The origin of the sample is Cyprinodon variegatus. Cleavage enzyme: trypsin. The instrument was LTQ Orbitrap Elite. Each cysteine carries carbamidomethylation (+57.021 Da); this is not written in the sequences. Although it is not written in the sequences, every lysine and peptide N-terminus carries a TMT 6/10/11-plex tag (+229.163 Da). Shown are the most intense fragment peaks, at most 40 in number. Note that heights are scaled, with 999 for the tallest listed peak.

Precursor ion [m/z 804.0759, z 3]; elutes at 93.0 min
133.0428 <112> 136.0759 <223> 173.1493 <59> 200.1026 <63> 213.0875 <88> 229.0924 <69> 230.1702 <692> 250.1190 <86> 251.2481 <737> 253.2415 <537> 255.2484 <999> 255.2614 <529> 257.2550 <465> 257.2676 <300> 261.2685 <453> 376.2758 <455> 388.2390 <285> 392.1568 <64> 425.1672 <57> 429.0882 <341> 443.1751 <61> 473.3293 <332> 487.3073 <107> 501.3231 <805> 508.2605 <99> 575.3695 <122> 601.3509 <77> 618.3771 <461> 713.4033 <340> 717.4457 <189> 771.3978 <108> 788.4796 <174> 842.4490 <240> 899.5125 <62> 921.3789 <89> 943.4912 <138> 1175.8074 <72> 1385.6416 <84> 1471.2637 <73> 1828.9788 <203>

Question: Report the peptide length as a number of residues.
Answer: 17 amino acid residues.

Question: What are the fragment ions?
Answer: y1 +K = 376.2758; y3 +NQ = 618.3771; y4 +V = 717.4457; y5 +A = 788.4796; b2 +TG = 388.2390; b3 +I = 501.3231; b5 +PD = 713.4033; b6 +E = 842.4490; b7 +T = 943.4912; y2-NH3 = 487.3073; y3-NH3 = 601.3509; y6-NH3 = 899.5125; a3 = 473.3293; int. NNY = 392.1568; int. PDET = 443.1751; immonium C(cam) = 133.0428; immonium Y = 136.0759; whole tag = 230.1702

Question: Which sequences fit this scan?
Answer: TGIPDETCNNYQAVNQK
Reliability: 0.99

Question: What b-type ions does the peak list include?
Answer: b2, b3, b5, b6 and b7.